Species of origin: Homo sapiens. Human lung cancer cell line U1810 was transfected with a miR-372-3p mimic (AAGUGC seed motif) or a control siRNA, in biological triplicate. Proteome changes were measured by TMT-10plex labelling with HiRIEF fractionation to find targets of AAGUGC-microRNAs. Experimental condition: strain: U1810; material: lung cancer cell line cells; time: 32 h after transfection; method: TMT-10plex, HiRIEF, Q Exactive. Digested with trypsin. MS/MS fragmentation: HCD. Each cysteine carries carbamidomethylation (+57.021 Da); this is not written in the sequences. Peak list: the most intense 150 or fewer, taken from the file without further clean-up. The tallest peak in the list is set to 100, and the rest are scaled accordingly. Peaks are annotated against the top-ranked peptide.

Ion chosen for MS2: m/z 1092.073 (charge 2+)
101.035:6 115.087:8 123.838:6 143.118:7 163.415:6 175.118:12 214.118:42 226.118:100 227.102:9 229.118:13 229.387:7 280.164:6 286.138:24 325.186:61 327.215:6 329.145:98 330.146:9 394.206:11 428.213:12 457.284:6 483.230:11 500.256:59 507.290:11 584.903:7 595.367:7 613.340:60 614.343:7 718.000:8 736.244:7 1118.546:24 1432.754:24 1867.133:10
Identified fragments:
y1: 175.118
y4: 500.256
y5: 613.340
y9: 1118.546
b1: 101.035
b2: 214.118
b3: 329.145
b4: 428.213
y4-NH3: 483.230
int PQ: 226.118
int LD: 229.118
int VPQ: 325.186
b3 M+1: 330.146
y5 M+1: 614.343
Call: (+43.01)-GLDVPQVSLIINYDLPNNR
Probability correct: 90%
Mods: carbamylation on the N-terminus | Formula: C96H155N27O31 | Cleavages seen: 8 of 18 | Species: Homo sapiens